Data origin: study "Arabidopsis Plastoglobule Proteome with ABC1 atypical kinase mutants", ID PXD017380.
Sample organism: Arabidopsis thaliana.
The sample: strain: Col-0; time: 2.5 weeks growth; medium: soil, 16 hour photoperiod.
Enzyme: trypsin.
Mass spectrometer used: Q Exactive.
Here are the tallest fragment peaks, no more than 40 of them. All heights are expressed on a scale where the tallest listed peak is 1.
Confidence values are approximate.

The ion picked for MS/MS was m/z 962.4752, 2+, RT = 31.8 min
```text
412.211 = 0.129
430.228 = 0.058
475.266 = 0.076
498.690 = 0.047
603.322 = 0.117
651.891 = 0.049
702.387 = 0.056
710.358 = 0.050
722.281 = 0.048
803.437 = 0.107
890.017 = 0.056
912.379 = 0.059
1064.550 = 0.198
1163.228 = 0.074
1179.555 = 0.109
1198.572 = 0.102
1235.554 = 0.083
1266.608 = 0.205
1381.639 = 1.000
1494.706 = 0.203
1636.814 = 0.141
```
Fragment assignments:
475.27 y4
603.32 y5 +Q
702.39 y6 +V
803.44 y7 +T
1064.55 y9 +NF
1179.56 y10 +D
1266.61 y11 +S
1381.64 y12 +D
1494.71 y13 +I
430.23 b4
Call: ISQTIDSDNFTVQNSVR
ID confidence: high, 99%
Not ruled out: n/a
Modifications: none
Share of listed intensity explained: 72%
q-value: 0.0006
Observed mass: 1922.936 Da
Specificity: one end was not made by the enzyme
Residues the ladder does not order: I1-T4, N9-F10, N14-R17